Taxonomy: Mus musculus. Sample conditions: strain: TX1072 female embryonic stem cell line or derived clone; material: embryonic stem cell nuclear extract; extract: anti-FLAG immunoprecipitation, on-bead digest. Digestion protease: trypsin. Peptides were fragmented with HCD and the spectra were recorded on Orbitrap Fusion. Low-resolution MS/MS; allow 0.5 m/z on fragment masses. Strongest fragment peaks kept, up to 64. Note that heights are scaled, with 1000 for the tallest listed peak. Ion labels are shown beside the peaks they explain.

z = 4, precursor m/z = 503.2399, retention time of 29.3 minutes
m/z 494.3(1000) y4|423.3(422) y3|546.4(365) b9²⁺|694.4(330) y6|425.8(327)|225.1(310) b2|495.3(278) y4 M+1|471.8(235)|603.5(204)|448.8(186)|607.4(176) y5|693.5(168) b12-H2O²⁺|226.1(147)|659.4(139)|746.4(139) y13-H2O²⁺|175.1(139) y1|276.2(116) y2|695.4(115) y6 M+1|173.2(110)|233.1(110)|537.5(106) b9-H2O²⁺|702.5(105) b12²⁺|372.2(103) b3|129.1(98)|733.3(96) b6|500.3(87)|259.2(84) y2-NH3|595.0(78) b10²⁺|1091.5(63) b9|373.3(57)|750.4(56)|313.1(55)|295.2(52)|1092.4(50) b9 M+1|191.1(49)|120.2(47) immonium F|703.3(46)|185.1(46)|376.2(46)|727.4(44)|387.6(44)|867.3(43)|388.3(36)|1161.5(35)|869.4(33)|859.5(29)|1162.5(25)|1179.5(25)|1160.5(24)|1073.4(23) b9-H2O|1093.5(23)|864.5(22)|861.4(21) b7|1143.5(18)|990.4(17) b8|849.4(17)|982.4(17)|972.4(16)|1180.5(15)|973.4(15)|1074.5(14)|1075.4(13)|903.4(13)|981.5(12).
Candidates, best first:
1) SHFECEKETPQSLAFTR 0.99
Modifications: none; Chemical formula: C87H132N24O29S; Calculated mass: 2008.9313 Da; Mass error: -0.4 ppm; Share of listed intensity explained: 63%; Cleavages seen: 13 of 16; Neutral mass: 2008.930 Da